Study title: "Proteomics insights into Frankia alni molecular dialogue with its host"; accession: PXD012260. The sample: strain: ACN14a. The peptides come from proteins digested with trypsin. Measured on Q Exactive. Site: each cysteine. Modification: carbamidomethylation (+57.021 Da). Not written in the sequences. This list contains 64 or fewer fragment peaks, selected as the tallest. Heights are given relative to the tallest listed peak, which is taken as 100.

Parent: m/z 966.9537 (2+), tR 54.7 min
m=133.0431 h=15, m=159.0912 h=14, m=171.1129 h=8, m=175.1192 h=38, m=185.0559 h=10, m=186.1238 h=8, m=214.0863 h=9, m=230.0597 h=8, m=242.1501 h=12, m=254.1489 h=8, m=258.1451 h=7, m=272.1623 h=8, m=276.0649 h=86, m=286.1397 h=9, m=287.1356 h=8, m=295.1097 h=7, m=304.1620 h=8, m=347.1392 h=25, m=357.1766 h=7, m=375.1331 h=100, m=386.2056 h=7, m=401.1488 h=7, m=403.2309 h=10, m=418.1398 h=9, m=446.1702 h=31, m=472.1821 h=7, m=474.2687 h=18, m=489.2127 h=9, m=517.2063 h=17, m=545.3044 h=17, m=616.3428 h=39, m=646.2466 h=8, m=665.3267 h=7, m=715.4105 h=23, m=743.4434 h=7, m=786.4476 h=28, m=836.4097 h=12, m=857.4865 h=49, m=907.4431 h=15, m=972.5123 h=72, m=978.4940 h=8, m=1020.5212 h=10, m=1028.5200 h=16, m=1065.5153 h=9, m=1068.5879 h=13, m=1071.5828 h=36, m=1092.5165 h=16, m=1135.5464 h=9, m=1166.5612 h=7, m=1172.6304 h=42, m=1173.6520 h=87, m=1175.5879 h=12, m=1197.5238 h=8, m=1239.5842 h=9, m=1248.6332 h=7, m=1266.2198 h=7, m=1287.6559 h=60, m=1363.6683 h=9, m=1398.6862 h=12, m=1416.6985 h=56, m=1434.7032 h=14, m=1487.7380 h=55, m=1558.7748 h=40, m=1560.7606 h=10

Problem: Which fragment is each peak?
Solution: 375.13: b(3); 276.06: b(2); 972.51: y(10); 1287.66: y(13); 1416.70: y(14); 1487.74: y(15); 857.49: y(9); 1172.63: y(12); 1558.77: y(16); 616.34: y(6); 175.12: y(1); 1071.58: y(11); 446.17: b(4); 786.45: y(8); 347.14: a(3); 715.41: y(7); 474.27: y(4); 517.21: b(5); 545.30: y(5); 133.04: a(1); 1398.69: y(14)-H2O; 242.15: internal VAA; 403.23: y(3); 286.14: internal DVA; 489.21: a(5); 646.25: b(6); 304.16: y(2); 171.11: internal VA; 287.14: y(2)-NH3; 386.21: y(3)-NH3; 357.18: internal DVAA

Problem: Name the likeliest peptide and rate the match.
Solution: CDVAAEDTVDAAVAAAVER (prob. 0.99)

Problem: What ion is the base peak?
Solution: The ion b(3) accounts for m/z 375.1331: the first 3 residues (CDV), charge 1+.

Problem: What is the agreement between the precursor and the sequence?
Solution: The computed m/z is 966.9520; the error is therefore +1.7 ppm.